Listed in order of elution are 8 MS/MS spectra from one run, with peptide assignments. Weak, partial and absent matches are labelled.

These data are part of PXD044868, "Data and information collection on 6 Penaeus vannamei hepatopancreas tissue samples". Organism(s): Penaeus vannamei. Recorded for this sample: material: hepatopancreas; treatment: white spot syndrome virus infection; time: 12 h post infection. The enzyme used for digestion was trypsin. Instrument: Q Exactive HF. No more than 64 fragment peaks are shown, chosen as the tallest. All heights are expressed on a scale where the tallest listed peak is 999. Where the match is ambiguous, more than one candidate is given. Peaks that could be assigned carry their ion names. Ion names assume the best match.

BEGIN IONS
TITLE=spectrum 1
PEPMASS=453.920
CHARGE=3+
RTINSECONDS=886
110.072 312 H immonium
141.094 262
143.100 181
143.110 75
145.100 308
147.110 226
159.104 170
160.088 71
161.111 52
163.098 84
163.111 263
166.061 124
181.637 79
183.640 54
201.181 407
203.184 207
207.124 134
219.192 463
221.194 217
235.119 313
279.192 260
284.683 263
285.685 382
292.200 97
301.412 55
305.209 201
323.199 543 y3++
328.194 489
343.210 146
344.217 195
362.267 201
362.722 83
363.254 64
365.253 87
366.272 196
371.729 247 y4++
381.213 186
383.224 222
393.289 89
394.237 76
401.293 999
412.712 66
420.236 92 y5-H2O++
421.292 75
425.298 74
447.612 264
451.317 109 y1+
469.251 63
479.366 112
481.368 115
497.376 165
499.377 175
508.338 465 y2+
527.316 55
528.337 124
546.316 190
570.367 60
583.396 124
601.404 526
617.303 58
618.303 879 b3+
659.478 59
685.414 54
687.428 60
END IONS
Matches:
#1 (+304.21)-Q(-17.03)SDPHGK(+304.21): outside chance

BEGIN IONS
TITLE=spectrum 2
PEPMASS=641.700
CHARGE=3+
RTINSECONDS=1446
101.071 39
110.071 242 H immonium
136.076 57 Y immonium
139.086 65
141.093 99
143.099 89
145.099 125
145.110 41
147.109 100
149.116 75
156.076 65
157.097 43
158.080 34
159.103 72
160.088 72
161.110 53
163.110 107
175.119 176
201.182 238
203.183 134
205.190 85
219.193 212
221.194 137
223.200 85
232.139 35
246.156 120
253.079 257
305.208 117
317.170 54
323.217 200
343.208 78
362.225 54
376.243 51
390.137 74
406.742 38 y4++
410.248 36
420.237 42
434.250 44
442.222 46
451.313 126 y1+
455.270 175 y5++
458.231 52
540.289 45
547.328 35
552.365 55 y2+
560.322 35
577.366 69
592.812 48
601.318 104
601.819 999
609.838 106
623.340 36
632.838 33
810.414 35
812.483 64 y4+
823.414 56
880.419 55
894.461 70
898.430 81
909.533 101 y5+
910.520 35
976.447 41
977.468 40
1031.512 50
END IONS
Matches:
#1 EHK(+304.21)DSLPPYTK(+304.21): uncertain

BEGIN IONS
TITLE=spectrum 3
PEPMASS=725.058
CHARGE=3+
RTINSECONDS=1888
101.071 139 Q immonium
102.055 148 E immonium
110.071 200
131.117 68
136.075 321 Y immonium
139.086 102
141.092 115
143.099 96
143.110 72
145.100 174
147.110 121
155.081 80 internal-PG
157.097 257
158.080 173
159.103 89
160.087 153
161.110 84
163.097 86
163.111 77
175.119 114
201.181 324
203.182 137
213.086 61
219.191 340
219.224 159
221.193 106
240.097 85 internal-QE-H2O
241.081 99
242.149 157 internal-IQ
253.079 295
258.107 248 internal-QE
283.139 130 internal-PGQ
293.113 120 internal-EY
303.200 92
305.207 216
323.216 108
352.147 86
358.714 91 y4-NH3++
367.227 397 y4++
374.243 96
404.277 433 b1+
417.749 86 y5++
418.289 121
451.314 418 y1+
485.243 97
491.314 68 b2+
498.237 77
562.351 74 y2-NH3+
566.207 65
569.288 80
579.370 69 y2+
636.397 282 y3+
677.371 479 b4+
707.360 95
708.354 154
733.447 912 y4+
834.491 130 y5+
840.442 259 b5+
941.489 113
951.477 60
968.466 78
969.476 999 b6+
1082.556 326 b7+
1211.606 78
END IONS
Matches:
#1 (+304.21)-VSGEYEIQETPGQK(+304.21): secure
Elemental formula: C81[13C]14H153N23[15N]2O32
Theoretical neutral mass: 2172.1524 Da
Intensity explained: 56%
Residues whose order the peaks leave open: G3-E4, Q8-E9

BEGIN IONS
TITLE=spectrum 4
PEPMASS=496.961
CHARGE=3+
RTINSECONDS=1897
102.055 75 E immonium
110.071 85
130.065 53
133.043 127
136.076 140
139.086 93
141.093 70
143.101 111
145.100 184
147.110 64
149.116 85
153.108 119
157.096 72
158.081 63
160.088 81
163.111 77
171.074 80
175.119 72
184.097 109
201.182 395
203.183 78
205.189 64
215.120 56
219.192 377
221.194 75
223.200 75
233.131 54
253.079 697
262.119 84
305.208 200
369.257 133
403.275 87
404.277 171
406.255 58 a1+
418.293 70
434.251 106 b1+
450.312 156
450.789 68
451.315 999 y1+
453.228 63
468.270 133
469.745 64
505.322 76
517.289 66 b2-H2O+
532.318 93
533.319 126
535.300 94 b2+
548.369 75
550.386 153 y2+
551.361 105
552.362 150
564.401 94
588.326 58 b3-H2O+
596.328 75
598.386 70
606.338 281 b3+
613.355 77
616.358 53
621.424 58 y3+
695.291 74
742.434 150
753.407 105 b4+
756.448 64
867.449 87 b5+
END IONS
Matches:
#1 (+304.21)-ETAFNAVK(+304.21) via the M+1 peak: secure
Elemental formula: C53[13C]14H110N16[15N]2O19
Theoretical neutral mass: 1486.8605 Da
Intensity explained: 26%
Residues whose order the peaks leave open: none

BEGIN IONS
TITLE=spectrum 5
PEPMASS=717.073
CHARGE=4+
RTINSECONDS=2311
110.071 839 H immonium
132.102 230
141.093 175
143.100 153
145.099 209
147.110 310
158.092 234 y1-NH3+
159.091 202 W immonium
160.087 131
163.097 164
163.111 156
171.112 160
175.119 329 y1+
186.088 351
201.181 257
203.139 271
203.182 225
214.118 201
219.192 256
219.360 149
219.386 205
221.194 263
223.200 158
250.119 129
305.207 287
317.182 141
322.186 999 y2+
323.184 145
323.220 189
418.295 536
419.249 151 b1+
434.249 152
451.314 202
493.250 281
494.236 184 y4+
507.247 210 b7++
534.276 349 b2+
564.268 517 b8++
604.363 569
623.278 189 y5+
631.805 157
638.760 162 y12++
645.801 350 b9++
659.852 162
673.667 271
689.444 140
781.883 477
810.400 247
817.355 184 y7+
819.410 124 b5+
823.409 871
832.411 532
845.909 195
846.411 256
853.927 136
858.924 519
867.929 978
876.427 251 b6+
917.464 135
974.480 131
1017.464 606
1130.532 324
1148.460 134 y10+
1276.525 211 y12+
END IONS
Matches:
#1 (+304.21)-NN(+0.98)GLDGHNYWIGASDEGHEGDFR: probable
Elemental formula: C116[13C]7H173N36[15N]O43
Theoretical neutral mass: 2864.2693 Da
Intensity explained: 31%
Residues whose order the peaks leave open: G3-D5, W10-I11, G12-A13, S14-E16, G17-H18, G20-D21

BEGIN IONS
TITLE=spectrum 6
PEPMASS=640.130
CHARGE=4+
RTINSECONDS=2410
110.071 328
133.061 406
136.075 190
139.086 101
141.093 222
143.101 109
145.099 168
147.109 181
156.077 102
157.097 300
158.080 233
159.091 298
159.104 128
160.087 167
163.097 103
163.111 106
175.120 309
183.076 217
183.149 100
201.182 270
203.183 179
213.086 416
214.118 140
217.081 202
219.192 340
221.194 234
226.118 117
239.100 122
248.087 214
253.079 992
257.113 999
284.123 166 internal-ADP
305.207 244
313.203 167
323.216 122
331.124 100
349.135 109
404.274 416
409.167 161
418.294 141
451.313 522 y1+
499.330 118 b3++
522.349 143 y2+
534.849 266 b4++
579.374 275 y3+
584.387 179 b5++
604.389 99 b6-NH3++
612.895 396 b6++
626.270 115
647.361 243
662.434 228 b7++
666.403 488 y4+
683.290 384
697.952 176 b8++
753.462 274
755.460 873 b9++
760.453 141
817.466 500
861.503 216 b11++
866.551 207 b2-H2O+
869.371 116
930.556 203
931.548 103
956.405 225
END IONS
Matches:
#1 (+304.21)-K(+304.21)FLAVGVADPDAVSGAK(+304.21): secure
Elemental formula: C95[13C]21H193N28[15N]3O32
Theoretical neutral mass: 2556.5044 Da
Intensity explained: 27%
Residues whose order the peaks leave open: K1-L3, P10-D11, A12-V13

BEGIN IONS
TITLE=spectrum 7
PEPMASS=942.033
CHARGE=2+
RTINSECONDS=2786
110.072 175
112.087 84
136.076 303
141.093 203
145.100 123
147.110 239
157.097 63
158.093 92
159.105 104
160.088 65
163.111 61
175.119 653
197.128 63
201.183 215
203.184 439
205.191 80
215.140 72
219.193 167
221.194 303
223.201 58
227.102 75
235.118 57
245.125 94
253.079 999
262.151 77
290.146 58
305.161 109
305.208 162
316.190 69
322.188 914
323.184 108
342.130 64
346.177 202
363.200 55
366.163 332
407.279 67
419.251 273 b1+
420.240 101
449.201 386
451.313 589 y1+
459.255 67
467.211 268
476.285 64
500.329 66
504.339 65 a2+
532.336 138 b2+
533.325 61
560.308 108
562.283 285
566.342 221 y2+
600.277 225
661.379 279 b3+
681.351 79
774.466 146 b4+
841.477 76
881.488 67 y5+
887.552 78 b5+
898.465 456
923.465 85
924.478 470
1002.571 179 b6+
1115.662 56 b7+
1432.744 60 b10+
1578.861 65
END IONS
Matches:
#1 (+304.21)-NLEILDLSDN(+0.98)K(+304.21): secure
Elemental formula: C68[13C]14H139N19[15N]2O28
Theoretical neutral mass: 1882.0509 Da
Intensity explained: 18%
Residues whose order the peaks leave open: S8-D9

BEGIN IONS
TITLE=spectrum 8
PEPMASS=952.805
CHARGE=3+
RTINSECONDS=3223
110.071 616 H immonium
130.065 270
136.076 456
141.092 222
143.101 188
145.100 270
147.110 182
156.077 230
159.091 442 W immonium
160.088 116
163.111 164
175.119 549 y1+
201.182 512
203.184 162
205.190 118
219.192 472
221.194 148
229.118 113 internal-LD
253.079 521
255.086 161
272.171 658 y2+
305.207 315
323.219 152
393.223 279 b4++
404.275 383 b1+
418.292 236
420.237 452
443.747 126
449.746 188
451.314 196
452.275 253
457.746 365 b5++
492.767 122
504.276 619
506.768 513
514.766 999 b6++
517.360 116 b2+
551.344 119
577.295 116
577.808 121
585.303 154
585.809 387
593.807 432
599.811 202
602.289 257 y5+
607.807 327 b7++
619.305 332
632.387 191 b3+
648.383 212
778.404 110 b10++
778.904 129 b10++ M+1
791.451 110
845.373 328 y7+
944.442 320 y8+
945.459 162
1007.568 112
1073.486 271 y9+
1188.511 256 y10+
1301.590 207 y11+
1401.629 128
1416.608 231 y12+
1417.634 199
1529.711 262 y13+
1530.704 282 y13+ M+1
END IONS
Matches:
#1 (+304.21)-VLDH(+15.99)ENWILDLDEVNESNEPR: favoured